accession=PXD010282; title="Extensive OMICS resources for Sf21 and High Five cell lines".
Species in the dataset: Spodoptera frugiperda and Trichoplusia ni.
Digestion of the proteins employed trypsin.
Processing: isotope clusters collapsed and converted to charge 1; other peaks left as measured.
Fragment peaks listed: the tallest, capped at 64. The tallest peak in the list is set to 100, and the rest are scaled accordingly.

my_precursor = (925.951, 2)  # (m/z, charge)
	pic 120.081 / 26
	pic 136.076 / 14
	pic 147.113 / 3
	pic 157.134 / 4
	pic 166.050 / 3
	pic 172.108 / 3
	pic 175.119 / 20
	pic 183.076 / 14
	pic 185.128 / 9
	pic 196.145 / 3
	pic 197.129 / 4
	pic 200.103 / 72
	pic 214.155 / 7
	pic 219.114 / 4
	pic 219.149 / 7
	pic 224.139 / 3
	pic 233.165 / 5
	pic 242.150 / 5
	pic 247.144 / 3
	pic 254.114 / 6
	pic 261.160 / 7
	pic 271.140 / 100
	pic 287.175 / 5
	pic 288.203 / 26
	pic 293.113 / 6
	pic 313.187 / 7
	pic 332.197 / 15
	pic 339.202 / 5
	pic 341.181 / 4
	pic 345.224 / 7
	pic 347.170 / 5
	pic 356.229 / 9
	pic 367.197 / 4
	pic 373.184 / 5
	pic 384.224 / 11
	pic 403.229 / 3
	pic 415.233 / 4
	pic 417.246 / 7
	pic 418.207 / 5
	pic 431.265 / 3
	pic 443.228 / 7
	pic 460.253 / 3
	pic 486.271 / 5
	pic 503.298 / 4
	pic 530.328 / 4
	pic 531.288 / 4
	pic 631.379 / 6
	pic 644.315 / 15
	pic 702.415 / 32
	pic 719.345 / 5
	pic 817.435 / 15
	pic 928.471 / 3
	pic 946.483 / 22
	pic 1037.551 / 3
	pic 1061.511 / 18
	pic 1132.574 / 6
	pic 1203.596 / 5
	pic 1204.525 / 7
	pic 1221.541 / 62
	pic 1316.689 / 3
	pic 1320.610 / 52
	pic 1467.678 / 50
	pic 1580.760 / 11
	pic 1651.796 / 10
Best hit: AQALFVC(+57.02)DEDATLELR
P(correct): 0.99
Modified residues: carbamidomethylation on C7
Theoretical neutral mass: 1849.8880 Da
Matched intensity: 82%
Bond coverage: 14 of 15
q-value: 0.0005
Matched peaks:
immonium F: 120.081
int. AL-CO: 157.134
a2+: 172.108
y1+: 175.119
b2-NH3+: 183.076
int. AL: 185.128
b2+: 200.103
int. FV-CO: 219.149
int. LF-CO: 233.165
int. FV: 247.144
b3-NH3+: 254.114
int. LF: 261.160
b3+: 271.140
y2+: 288.203
int. QAL: 313.187
int. ALF: 332.197
a4+: 356.229
b4-NH3+: 367.197
b4+: 384.224
y3+: 417.246
int. ALFV: 431.265
int. QALF: 460.253
a5+: 503.298
y4+: 530.328
b5+: 531.288
y5+: 631.379
y6+: 702.415
y7+: 817.435
y8-H2O+: 928.471
y8+: 946.483
y9+: 1061.511
y10-NH3+: 1204.525
y10+: 1221.541
y11+: 1320.610
y12+: 1467.678
y13+: 1580.760
y14+: 1651.796